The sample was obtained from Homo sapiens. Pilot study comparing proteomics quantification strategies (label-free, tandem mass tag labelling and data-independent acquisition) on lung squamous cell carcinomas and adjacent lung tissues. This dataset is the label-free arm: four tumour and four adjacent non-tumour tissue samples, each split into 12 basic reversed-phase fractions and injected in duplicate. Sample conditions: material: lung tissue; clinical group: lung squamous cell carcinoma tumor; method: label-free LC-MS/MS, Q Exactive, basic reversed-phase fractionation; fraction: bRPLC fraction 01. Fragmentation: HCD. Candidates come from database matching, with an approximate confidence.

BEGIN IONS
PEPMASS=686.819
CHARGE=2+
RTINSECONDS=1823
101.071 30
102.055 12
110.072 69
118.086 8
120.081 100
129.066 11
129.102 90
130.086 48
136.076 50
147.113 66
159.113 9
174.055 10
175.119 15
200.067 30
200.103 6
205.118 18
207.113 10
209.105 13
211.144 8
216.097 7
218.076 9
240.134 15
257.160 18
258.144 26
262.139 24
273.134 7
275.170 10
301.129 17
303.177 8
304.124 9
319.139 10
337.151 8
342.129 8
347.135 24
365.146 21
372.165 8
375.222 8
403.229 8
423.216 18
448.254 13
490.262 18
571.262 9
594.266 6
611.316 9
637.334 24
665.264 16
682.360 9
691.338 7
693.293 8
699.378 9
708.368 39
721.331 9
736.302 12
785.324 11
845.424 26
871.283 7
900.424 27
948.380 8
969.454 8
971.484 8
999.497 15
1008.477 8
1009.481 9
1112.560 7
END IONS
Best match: [Carbamyl]-SSFYHAFSGAQK, probability 99%
Elemental formula: C62H85N17O19 | Calculated monoisotopic mass: 1371.6208 Da | Matched intensity: 72% | Bond coverage: 9 of 11 | Precursor neutral mass: 1371.623 Da | Order not shown by the fragments: S1-S2, G9-A10
Fragment assignments: 101.071 immonium Q, 110.072 immonium H, 120.081 immonium F, 129.066 int. GA, 129.102 y1-18, 130.086 y1-17, 136.076 immonium Y, 147.113 y1, 200.067 b2-18, 200.103 int. AQ, 209.105 int. HA, 216.097 int. SGA, 218.076 b2, 257.160 y2-18, 258.144 y2-17, 273.134 int. YH-28, 275.170 y2, 301.129 int. YH, 337.151 a3, 347.135 b3-18, 365.146 b3, 372.165 int. YHA, 403.229 y4, 423.216 y8^2+, 490.262 y5, 637.334 y6, 665.264 b5, 691.338 y7-17, 708.368 y7, 736.302 b6, 845.424 y8, 1008.477 y9, 1009.481 y9 isotope